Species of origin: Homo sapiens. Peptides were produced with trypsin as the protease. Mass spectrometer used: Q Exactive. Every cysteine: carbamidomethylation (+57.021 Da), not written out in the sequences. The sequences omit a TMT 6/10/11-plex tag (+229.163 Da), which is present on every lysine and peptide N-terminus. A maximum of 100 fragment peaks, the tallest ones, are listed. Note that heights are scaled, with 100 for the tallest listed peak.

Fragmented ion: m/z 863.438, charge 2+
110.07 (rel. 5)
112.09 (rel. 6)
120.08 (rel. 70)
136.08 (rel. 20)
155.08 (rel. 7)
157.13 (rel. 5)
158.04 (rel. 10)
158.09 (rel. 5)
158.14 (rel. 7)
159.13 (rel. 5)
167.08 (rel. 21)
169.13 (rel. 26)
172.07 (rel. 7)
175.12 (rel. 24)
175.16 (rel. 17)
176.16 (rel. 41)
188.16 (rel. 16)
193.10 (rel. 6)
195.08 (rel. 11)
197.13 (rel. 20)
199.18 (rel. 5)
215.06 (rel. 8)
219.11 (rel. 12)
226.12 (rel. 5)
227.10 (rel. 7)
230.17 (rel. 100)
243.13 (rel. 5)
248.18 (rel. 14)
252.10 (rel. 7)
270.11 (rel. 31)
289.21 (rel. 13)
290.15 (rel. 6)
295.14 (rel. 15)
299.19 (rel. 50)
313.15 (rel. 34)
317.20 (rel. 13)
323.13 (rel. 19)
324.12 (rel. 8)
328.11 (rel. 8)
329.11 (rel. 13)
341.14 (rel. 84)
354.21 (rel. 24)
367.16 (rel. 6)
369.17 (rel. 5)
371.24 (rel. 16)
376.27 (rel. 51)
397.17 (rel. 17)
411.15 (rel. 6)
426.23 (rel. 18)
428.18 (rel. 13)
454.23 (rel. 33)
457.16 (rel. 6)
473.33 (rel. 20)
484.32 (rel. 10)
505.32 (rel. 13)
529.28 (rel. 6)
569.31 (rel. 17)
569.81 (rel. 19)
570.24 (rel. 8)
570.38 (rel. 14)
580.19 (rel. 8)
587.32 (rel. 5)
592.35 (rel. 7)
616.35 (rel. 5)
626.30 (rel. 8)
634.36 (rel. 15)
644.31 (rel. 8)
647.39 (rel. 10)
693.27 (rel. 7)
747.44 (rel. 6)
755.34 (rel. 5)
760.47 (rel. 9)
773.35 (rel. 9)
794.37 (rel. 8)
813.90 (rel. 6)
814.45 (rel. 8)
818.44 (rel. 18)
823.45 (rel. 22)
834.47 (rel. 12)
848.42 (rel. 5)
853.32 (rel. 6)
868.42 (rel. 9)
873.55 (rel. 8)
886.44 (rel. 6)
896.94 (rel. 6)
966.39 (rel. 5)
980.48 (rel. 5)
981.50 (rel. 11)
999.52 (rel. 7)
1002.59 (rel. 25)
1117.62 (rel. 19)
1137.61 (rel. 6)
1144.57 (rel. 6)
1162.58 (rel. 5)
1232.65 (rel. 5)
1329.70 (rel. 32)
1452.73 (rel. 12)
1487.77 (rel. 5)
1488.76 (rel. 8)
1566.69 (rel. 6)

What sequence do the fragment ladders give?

Precursor record: m/z 863.438 | charge 2+ | neutral mass 1724.861 Da.

Stepping through the y ions from the C-terminus, beginning from water plus a proton (19.018):
y1 175.12: +156.10 = R
y3 371.24: +196.12 = maybe P + V; order not shown
y4 484.32: +113.08 = L/I
y5 647.39: +163.07 = Y
y6 760.47: +113.08 = L/I
y7 873.55: +113.08 = L/I
y8 1002.59: +129.04 = E
y9 1117.62: +115.03 = D
y10 1232.65: +115.03 = D
y11 1329.70: +97.05 = P
Remainder from the last y ion to MH+: 396.17 = S(+79.97) with the terminal +229.16

In the b series, reading runs from the N-terminus and begins at a proton (1.007):
b1 397.17: +396.16 = S(+79.97) with the terminal +229.16
b 853.32: +456.15 = residues not identified by this step
b 966.39: +113.07 = L/I

Together the steps give S[+79.9663]PDDELLYL(196.12 Da)R, with each open stretch written as its mass. L = Leu or Ile.

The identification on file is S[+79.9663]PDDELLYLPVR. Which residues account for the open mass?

PV weighs 196.121, for the gap of 196.12.
Calculated mass 1724.859 Da; observed 1724.861 Da.

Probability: 99%
Interpreted peaks: [(112.09, "imm R-NH3"), (136.08, "imm Y"), (158.09, "y(1)-NH3"), (175.12, "y(1)"), (230.17, "whole tag"), (354.21, "y(3)-NH3"), (369.17, "a(1)"), (371.24, "y(3)"), (397.17, "b(1)"), (484.32, "y(4)"), (626.30, "b(4)-H3PO4"), (647.39, "y(5)"), (755.34, "b(5)-H3PO4"), (760.47, "y(6)"), (814.45, "prec-H3PO4^2+"), (853.32, "b(5)"), (868.42, "b(6)-H3PO4"), (873.55, "y(7)"), (966.39, "b(6)"), (981.50, "b(7)-H3PO4"), (1002.59, "y(8)"), (1117.62, "y(9)"), (1144.57, "b(8)-H3PO4"), (1232.65, "y(10)"), (1329.70, "y(11)")]